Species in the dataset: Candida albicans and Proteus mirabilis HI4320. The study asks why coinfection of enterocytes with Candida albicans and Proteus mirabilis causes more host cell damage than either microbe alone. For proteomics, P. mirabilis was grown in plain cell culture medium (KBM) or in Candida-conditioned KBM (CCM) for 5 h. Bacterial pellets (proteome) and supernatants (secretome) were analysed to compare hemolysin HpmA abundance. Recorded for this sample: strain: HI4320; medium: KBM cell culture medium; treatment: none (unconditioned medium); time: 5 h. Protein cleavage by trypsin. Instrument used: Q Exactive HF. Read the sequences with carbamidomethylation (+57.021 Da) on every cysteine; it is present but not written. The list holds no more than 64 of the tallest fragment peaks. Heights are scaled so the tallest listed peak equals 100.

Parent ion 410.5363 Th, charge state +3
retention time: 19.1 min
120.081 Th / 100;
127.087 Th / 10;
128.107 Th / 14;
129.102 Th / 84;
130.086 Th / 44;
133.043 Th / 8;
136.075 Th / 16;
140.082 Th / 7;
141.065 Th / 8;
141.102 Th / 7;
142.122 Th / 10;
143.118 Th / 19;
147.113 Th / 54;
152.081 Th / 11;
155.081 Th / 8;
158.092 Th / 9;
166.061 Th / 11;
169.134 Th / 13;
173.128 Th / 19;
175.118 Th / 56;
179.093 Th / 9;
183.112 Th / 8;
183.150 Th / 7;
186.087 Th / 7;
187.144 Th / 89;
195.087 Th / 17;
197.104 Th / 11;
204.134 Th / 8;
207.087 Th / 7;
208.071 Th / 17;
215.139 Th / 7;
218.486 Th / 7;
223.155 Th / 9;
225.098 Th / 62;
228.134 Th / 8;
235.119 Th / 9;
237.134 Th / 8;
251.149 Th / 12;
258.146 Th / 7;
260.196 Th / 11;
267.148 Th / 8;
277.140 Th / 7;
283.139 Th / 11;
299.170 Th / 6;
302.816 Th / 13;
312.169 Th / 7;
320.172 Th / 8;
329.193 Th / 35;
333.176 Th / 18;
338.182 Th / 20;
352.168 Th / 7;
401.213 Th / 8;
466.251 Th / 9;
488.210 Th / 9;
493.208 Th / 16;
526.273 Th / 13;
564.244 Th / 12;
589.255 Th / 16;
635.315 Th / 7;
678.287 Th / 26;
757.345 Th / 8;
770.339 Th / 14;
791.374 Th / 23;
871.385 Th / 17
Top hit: TLSHLNACGEK, high
Molecular formula: C50H84N16O18S
Calculated mass: 1228.5870 Da
Matched intensity: 37%
Backbone bonds with an ion: 7 of 10
From protein: Phosphoribosylformylglycinamidine cyclo-ligase (purM, B4EY89)
Protein positions: 316-326
Organism: Proteus mirabilis
Measured neutral mass: 1228.587 Da
Peak identities: 129.102 (y1-H2O+) | 130.086 (y1-NH3+) | 133.043 (C(cam) immonium) | 147.113 (y1+) | 187.144 (a2+) | 215.139 (b2+) | 258.146 (y2-H2O+) | 299.170 (internal LNA) | 320.172 (internal LSH-H2O) | 333.176 (y3+) | 338.182 (internal LSH) | 493.208 (y4+) | 564.244 (y5+) | 678.287 (y6+) | 791.374 (y7+)